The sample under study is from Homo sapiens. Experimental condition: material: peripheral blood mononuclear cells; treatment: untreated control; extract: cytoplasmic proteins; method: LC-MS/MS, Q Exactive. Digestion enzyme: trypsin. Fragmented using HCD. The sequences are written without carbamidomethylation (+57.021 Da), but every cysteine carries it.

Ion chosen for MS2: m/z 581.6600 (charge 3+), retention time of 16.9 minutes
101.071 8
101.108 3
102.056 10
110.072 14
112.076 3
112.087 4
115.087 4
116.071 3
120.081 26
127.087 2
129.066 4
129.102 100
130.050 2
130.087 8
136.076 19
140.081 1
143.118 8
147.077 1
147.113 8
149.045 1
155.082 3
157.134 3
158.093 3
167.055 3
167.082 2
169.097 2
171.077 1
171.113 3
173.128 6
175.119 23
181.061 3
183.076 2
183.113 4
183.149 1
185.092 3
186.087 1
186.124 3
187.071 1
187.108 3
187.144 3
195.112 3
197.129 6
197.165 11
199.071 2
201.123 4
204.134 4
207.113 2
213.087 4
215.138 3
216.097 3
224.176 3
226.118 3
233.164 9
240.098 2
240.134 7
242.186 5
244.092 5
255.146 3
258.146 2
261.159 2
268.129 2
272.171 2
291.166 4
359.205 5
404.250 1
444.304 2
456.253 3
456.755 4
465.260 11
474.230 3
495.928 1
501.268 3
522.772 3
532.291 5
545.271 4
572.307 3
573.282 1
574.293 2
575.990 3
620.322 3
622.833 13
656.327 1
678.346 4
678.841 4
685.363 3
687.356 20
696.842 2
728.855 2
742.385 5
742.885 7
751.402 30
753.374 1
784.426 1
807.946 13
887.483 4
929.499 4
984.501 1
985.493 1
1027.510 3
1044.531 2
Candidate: KIKETVDQVEELRR
Certainty: 90%
PTMs: none | Molecular formula: C74H131N23O25 | Error: -6.0 ppm | Explained intensity: 34% | Protein: Cytoplasmic dynein 1 heavy chain 1 (DYNC1H1, Q14204) | Location: 3207-3220 | Neutral mass: 1741.958 Da | Order taken from the database: Q8-E11, L12-R13
Fragment matches: 751.402 [y12++], 175.119 [y1], 687.356 [y11++], 807.946 [y13++], 622.833 [y10++], 465.260 [y7++], 102.056 [imm. E], 101.071 [imm. Q], 742.885 [y12-NH3++], 742.385 [y12-H2O++], 242.186 [b2], 456.755 [y7-NH3++], 678.841 [y11-NH3++], 112.087 [imm. R-NH3], 678.346 [y11-H2O++], 101.108 [a1], 158.093 [y1-NH3], 501.268 [y12+++], 685.363 [y5-NH3], 224.176 [b2-H2O], 1027.510 [y8-NH3], 456.253 [y7-H2O++], 572.307 [y9++], 575.990 [prec-NH3+++], 522.772 [y8++], 444.304 [y3], 1044.531 [y8], 784.426 [y6-NH3]